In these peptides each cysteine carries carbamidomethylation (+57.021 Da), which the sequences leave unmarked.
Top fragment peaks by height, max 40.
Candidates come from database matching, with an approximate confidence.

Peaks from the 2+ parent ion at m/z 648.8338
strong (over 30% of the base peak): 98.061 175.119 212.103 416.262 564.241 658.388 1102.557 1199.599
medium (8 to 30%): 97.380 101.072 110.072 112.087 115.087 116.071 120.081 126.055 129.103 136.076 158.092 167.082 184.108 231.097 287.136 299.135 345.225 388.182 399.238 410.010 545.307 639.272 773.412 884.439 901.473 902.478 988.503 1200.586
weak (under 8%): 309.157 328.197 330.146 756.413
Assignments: Q immonium = 101.072, R-17 immonium = 112.087, y1-17 = 158.092, y1 = 175.119, internal PN-28 = 184.108, internal PN = 212.103, internal PNS = 299.135, b3 = 309.157, y3-17 = 328.197, y3 = 345.225, y4-17 = 399.238, y4 = 416.262, y5 = 545.307, b6 = 639.272, y6 = 658.388, y7 = 773.412, y8-17 = 884.439, y8 = 901.473, y8 M+1 = 902.478, y9 = 988.503, y10 = 1102.557, y11 = 1199.599
Putative IDs: {"PPNSQDLEAGIR": "99%"}
Formula: C54H89N17O20 | Calculated mass: 1295.6470 Da | Precursor mass error: +4.7 ppm | Share of listed intensity explained: 66% | Bonds covered: 10 of 11 | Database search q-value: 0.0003 | Observed mass: 1295.653 Da | Termini: one end was not made by the enzyme | Order not fixed by the main ion series: G10-I11

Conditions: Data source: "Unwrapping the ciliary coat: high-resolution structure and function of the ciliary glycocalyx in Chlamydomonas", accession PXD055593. The sample material stems from Chlamydomonas reinhardtii. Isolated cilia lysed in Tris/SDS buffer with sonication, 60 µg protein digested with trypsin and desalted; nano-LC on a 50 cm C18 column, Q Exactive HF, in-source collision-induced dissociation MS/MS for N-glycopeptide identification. Sample conditions: strain: M32; genotype: wild type; material: isolated cilia. The digesting enzyme was trypsin. Spectra were acquired by HCD fragmentation; the instrument was Q Exactive HF.